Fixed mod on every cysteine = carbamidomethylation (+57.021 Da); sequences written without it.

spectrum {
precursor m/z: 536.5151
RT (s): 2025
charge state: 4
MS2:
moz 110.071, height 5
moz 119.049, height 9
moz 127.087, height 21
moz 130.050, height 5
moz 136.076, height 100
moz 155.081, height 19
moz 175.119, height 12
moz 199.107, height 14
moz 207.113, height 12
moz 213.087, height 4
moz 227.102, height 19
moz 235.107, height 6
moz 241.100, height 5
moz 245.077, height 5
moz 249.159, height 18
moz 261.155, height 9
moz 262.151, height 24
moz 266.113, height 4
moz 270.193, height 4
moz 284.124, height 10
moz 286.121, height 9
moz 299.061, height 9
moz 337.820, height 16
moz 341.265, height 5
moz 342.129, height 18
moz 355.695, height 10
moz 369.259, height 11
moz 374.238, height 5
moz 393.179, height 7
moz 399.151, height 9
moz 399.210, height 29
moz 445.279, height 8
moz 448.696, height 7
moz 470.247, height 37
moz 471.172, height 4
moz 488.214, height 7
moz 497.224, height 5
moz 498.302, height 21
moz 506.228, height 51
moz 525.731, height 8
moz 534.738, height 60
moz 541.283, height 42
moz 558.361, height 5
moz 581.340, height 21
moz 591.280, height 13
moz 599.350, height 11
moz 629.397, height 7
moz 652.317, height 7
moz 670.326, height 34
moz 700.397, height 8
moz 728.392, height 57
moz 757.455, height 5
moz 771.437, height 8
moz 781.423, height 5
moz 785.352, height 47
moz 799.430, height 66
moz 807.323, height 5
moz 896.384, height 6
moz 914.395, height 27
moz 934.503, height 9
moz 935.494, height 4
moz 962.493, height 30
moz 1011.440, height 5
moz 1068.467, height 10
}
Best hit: RIVETEAYLGPEDEAAHSR
Estimated confidence: confident
Mods: none; Intensity explained: 89%; Bonds covered: 17 of 18; From protein: DNA-3-methyladenine glycosylase (MPG, P29372)
Identified fragments: y1 at 175.119; y2 at 262.151; y3 at 399.210; y4 at 470.247; y5 at 541.283; y6 at 670.326; y7 at 785.352; y7²⁺ at 393.179; y8 at 914.395; y9 at 1011.440; y9²⁺ at 506.228; y9³⁺ at 337.820; y10 at 1068.467; y10²⁺ at 534.738; y11²⁺ at 591.280; b2 at 270.193; b3 at 369.259; b4 at 498.302; b5 at 599.350; b6 at 728.392; b7 at 799.430; b8 at 962.493; y6-H2O at 652.317; y8-H2O at 896.384; y8-H2O²⁺ at 448.696; y9-H2O²⁺ at 497.224; y10-H2O²⁺ at 525.731; b2-NH3²⁺ at 127.087; b5-H2O at 581.340; b6-H2O²⁺ at 355.695; b7-H2O at 781.423; a3 at 341.265; a6 at 700.397; a7 at 771.437; a8 at 934.503; GP internal at 155.081; PE-CO internal at 199.107; AY-CO internal at 207.113; PE internal at 227.102; AY internal at 235.107; ED internal at 245.077; GPE-H2O internal at 266.113; GPE internal at 284.124; PED internal at 342.129; GPED internal at 399.151; PEDE internal at 471.172; imm(H) at 110.071; imm(Y) at 136.076

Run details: Sample source (organism): Homo sapiens. Ion dissociation was performed by HCD.